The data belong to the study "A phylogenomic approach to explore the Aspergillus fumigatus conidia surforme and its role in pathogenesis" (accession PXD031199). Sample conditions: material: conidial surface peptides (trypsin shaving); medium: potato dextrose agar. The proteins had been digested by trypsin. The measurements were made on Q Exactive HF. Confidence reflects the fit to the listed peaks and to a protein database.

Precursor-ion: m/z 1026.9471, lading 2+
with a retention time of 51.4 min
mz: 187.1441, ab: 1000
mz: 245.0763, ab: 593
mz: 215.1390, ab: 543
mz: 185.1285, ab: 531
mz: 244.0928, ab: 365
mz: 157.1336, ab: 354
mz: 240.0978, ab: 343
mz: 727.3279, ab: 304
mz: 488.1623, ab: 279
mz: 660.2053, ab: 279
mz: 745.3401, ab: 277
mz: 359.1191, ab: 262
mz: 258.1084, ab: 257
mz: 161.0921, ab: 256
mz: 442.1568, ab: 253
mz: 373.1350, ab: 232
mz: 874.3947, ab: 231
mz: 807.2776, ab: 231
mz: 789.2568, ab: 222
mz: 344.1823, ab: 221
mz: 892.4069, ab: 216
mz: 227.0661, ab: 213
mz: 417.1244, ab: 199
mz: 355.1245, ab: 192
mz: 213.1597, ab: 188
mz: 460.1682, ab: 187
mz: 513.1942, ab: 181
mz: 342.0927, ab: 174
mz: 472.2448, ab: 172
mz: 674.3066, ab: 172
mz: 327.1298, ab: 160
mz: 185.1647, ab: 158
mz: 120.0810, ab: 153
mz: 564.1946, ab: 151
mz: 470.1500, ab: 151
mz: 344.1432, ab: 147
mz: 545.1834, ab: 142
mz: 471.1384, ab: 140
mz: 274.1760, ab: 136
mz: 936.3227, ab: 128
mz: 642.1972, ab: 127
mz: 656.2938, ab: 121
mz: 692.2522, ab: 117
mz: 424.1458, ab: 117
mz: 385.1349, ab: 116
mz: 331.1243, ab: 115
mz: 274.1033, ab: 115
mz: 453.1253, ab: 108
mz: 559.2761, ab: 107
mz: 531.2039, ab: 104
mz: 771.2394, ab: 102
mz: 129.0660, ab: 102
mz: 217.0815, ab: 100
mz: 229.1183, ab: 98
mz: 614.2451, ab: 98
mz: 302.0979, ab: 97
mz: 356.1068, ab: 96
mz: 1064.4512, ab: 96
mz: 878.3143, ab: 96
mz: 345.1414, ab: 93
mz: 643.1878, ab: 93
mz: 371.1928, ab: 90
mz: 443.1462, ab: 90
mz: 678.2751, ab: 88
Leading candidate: TIEQSDAFGDEDQDEVLAA - 99%
Molecular formula: C85H129N21O38
Monoisotopic mass: 2051.8807 Da
Precursor mass error: -0.5 ppm
Intensity explained: 48%
Cleavages seen: 10 of 18
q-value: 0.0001
Neutral mass: 2051.880 Da
Termini: one end was not made by the enzyme
Explained peaks: 120.0810 is imm(F) | 161.0921 is y(2) | 187.1441 is a(2) | 215.1390 is b(2) | 274.1033 is internal-SDA | 274.1760 is y(3) | 302.0979 is internal-GDE | 327.1298 is internal-EQS-H2O | 331.1243 is internal-QSD | 344.1432 is internal-DEV | 344.1823 is b(3) | 345.1414 is internal-EQS | 355.1245 is internal-EDQ-H2O | 359.1191 is internal-DQD | 371.1928 is internal-IEQ | 373.1350 is internal-EDQ | 417.1244 is internal-GDED | 460.1682 is internal-EQSD | 472.2448 is b(4) | 488.1623 is internal-DEDQ | 559.2761 is b(5) | 656.2938 is b(6)-H2O | 674.3066 is b(6) | 727.3279 is b(7)-H2O | 745.3401 is b(7) | 874.3947 is b(8)-H2O | 892.4069 is b(8) | 1064.4512 is b(10)